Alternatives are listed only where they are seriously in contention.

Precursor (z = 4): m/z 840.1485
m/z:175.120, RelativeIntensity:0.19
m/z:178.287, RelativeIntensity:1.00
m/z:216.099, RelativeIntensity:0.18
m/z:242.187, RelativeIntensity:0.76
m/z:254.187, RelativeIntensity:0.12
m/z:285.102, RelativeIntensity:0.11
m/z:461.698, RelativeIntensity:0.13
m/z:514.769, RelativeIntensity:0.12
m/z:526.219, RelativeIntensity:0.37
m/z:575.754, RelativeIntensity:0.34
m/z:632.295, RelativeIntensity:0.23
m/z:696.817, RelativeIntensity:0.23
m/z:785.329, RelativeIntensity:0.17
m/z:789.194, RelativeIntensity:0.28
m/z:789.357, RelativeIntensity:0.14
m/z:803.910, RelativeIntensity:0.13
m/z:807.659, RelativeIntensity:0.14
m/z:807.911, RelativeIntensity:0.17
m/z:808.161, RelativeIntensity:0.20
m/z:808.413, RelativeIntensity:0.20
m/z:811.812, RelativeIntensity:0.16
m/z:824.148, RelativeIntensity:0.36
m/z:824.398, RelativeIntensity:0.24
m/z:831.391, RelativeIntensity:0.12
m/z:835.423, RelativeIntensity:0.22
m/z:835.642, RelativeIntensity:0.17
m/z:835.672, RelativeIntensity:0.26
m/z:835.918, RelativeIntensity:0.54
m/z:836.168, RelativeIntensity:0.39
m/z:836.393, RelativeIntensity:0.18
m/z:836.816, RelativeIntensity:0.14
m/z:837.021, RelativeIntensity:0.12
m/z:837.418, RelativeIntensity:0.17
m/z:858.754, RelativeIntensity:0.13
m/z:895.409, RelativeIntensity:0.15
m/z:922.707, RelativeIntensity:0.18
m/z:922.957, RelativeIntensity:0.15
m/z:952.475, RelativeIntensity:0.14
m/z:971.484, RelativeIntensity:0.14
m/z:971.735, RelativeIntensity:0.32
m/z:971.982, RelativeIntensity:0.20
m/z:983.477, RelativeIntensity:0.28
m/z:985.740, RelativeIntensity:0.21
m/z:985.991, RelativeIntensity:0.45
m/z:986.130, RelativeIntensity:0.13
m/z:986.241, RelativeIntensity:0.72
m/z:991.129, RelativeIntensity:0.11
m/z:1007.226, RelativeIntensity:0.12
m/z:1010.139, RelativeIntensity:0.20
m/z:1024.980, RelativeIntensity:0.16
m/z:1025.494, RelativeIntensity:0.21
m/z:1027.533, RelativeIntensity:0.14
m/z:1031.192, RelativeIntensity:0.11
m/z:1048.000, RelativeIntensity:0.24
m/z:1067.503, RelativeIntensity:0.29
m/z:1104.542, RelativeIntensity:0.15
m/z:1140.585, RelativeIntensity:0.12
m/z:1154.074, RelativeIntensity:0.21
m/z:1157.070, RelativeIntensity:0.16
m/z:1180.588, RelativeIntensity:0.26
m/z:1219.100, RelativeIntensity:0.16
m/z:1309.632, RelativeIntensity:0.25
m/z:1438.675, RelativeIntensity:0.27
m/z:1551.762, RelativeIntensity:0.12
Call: HM[+15.9949]TADAAAHEVIEGQASALEELDDEYLKER, probability 99%
Modifications: oxidation on M2
Chemical formula: C141H221N39O54S
Calculated monoisotopic mass: 3356.5467 Da
Error: +5.4 ppm
Explained intensity: 34%
Backbone bonds with an ion: 15 of 29
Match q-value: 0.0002
Protein: Phosphoenolpyruvate-protein phosphotransferase (ptsI, P08839)
Residues: 97-126
Taxon: Escherichia coli
Observed mass: 3356.565 Da
Order taken from the database: H1-M2, T3-A8, G14-Q15, A16-A18, D24-E29
Labelled peaks: {"175.12": "y1", "952.48": "y7", "1067.50": "y8", "1180.59": "y9", "1309.63": "y10", "1438.68": "y11", "1551.76": "y12", "983.48": "y17(2+)", "1048.00": "y18(2+)", "1104.54": "y19(2+)", "1154.07": "y20(2+)", "285.10": "b2", "785.33": "b8", "461.70": "b9(2+)", "526.22": "b10(2+)", "575.75": "b11(2+)", "632.30": "b12(2+)", "696.82": "b13(2+)", "789.36": "b15(2+)", "1024.98": "b20(2+)", "824.15": "prec-CH4SO(4+)", "835.64": "prec-H2O(4+)", "824.40": "prec-CH4SO(4+) M+1"}

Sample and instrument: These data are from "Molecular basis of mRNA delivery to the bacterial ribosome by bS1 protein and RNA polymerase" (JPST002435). The sample is from Escherichia coli. The study examines how the 30S ribosomal subunit is recruited to mRNAs by ribosomal protein bS1 and RNA polymerase, combining cryo-EM, single-molecule fluorescence and whole-cell cross-linking mass spectrometry. These runs are peptide size-exclusion fractions of one cross-linked E. coli sample enriched by RNA polymerase (RpoB) pull-down, each injected once or twice. Experimental condition: fraction: peptide SEC fraction 6. Digestion enzyme: trypsin. The peptide ions were fragmented by HCD; the mass spectrometer was Orbitrap Fusion Lumos.